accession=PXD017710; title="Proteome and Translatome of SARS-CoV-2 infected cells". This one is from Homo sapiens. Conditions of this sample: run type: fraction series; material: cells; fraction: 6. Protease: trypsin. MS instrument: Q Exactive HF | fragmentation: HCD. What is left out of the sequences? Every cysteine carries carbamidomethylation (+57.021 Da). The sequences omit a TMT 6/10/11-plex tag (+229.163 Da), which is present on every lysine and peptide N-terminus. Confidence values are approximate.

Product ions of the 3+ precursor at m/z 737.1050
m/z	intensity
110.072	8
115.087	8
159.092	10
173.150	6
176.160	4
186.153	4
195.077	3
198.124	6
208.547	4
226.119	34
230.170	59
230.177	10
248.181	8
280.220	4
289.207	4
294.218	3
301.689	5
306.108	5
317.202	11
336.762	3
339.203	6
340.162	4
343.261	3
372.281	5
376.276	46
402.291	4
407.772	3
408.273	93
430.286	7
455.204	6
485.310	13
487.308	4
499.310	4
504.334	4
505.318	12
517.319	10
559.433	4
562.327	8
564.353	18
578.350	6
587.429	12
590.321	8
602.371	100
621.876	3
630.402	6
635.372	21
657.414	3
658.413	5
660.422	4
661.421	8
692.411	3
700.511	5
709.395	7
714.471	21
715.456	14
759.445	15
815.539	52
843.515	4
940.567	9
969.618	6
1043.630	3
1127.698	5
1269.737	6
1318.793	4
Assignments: 376.276 is y1 +K, 505.318 is y2 +E, 602.371 is y3 +P, 301.689 is y3^2, 715.456 is y4 +I, 843.515 is y5 +Q, 940.567 is y6 +P, 587.429 is b1 +K, 294.218 is b1^2, 700.511 is b2 +L, 815.539 is b3 +D, 408.273 is b3^2, 969.618 is b5 +PG, 485.310 is b5^2, 578.350 is b6^2 +W, 1269.737 is b7 +N, 635.372 is b7^2, 487.308 is y2-18, 559.433 is a1, 198.124 is internal-PQ-28, 226.119 is internal-PQ, 339.203 is internal-PQI, 340.162 is internal-NPQ, 455.204 is internal-PGWN, 159.092 is imm(W), 230.170 is tag ion
Hits: {"KLDPGWNPQIPEK": "99%"}
Molecular formula: C94[13C]12H168N21[15N]3O26
Monoisotopic mass: 2208.2875 Da
Error: +2.6 ppm
Explained intensity: 69%
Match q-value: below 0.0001
Protein: Acyl-CoA-binding domain-containing protein 6 (ACBD6, Q9BR61)
Location: 120-132
Organism: Homo sapiens